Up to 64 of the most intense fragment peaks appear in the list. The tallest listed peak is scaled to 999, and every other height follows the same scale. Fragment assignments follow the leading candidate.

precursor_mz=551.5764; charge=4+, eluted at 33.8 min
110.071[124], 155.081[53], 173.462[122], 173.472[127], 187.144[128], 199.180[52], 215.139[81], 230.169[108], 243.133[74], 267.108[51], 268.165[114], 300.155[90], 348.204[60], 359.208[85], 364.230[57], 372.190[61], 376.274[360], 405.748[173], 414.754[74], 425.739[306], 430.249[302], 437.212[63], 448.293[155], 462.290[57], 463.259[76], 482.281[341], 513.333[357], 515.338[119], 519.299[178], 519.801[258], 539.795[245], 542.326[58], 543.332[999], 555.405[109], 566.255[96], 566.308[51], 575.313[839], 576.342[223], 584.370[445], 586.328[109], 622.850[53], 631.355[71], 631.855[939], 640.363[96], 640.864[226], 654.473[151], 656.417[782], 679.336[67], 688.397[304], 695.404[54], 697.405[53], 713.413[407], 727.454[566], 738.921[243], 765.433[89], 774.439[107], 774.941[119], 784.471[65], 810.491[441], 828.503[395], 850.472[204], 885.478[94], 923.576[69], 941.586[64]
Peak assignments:
ion	m/z
imm(H)	110.071
internal TL-CO	187.144
internal TL	215.139
tag ion	230.169
internal HE	267.108
internal LAD	300.155
y4-H2O++	348.204
b1	359.208
y1	376.274
y5++	425.739
b2	430.249
internal ADLH	437.212
y6++	482.281
y2	513.333
a3	515.338
y7++	539.795
b3	543.332
y8-H2O++	566.308
y8++	575.313
y3	584.370
y9-H2O++	622.850
y9++	631.855
b4	656.417
y10++	688.397
y4-H2O	695.404
y4	713.413
b5	727.454
y11++	738.921
y12-H2O++	765.433
y12++	774.439
y12++ isotope	774.941
b6-H2O	810.491
b6	828.503
y5	850.472
b7-H2O	923.576
b7	941.586
Ranked matches:
  (+229.16)-EAILATLLADLHEAHK(+229.16) | firm, 99%
Calculated mass: 2202.2778 Da
Precursor mass error: -0.6 ppm
Backbone bonds with an ion: 15 of 15
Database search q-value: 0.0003
Stretches of unproven order: none

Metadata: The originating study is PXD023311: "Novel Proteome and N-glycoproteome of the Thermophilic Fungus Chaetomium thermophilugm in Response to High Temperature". The sample comes from Thermochaetoides thermophila. Experimental condition: strain: CGMCC 3.17990; material: mycelium; medium: CCM medium; time: 3 days growth; temperature: 30, 50 and 55 °C mixed in one TMT set; fraction: 12. Digestion of the proteins employed trypsin. The fragmentation method was HCD, and the measurements were made on Q Exactive Plus.